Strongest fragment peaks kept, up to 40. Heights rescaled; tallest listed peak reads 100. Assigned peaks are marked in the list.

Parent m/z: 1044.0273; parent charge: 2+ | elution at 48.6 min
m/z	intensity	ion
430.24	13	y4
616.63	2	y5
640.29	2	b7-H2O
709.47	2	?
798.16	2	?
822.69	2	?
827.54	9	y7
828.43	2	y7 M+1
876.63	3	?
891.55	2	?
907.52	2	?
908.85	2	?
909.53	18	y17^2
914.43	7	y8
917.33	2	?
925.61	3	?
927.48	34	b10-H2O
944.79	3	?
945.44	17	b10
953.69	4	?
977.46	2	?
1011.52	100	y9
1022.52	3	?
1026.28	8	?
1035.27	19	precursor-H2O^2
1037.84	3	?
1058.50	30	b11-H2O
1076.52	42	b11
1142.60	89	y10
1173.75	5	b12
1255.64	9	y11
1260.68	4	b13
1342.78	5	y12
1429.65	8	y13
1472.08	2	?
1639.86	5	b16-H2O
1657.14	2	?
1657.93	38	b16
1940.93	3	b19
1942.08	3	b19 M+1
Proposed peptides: {"VVATSSISSIMPSPNWPADK": 0.99}
Mods: none
Calculated monoisotopic mass: 2086.0405 Da
Mass error: -0.2 ppm
Matched intensity: 91%
Bond coverage: 11 of 19
Measured neutral mass: 2086.040 Da
Stretches of unproven order: V1-A3, T4-I7, P14-N15, P17-D19

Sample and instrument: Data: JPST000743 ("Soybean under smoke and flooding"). The sample: organism: Glycine max. Enzymatic digestion was performed using trypsin. The data come from LTQ Orbitrap. MS2 resolution: low (0.5 m/z tolerance).